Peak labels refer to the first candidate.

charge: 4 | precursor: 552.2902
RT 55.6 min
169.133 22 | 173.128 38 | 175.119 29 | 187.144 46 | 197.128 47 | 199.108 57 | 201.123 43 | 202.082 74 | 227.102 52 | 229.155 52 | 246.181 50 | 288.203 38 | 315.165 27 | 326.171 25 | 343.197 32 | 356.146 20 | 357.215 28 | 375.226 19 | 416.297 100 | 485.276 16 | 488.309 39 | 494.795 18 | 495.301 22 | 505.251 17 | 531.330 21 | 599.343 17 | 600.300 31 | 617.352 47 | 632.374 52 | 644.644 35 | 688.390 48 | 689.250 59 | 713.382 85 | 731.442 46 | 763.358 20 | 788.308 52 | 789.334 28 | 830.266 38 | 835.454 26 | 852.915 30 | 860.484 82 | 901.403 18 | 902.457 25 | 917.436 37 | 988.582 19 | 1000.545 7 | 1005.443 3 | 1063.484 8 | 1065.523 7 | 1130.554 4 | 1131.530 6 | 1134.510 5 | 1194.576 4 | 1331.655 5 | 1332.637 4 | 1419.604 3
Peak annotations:
y2+ +VK	246.18
y3+ +E	375.23
y4+ +L	488.31
y5+ +E	617.35
y6+ +A	688.39
y7+ +F	835.45
y10+ +ETE	1194.58
y11+ +H	1331.66
b3+ +QLT	343.20
y2-NH3+	229.16
y3-H2O+	357.22
y5-H2O+	599.34
b3-NH3+	326.17
b5-H2O+	495.30
Likeliest peptide: QLTLGAYKHETEFAELEVK, 0.99
Protein match: YEATS domain-containing protein 4 (Yeats4, Q9CR11)
Species: Mus musculus

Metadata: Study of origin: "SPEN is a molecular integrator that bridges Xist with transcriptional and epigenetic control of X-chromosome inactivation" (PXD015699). Sampled organism(s): Mus musculus. Cleavage enzyme: trypsin. Instrument used: Q Exactive HF-X. Fragmentation used: HCD.